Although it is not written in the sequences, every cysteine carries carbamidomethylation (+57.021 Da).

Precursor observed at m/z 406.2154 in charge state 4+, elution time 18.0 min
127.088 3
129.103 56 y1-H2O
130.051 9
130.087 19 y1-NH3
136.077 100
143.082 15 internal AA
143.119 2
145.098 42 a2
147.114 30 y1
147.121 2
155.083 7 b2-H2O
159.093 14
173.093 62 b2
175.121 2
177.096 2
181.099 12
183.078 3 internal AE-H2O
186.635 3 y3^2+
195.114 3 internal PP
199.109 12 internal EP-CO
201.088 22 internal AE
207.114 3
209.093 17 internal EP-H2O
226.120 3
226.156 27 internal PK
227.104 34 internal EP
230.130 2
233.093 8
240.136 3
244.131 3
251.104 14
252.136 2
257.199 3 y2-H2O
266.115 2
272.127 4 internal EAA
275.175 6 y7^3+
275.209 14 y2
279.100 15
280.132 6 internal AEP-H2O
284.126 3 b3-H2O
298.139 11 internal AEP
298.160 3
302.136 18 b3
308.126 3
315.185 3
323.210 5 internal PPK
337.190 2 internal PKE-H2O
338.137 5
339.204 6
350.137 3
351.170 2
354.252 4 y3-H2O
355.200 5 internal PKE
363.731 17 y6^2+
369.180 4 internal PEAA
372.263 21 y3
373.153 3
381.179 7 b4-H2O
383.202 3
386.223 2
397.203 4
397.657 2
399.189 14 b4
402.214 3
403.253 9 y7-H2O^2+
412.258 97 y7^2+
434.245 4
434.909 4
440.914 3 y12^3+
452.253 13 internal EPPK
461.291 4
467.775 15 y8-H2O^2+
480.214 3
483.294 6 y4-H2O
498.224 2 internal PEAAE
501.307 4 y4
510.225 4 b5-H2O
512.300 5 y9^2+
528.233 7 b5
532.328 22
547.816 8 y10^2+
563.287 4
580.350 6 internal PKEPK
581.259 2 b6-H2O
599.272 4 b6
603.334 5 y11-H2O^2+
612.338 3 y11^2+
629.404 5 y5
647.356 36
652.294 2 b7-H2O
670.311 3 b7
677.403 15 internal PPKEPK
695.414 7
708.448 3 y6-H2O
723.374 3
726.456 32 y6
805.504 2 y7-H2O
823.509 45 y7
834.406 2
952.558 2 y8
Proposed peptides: {"TAEPEAAEPPKEPKK": 0.99}
Modified residues: none
Molecular formula: C71H116N18O25
Monoisotopic mass: 1620.8359 Da
Mass error: -2.1 ppm
Intensity explained: 70%
Backbone bonds with an ion: 13 of 14
Neutral mass: 1620.832 Da
Stretches of unproven order: T1-A2

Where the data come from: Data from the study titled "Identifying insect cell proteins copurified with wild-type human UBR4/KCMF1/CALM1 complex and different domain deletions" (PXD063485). The biological source of the sample is Trichoplusia ni. The sample: strain: High Five cells; material: purified recombinant human UBR4/KCMF1/CALM1 complex with copurified insect proteins; extract: HisTrap affinity and size-exclusion purification. Proteins were digested with trypsin. The instrument in this experiment was Orbitrap Exploris 480; ions were fragmented by HCD.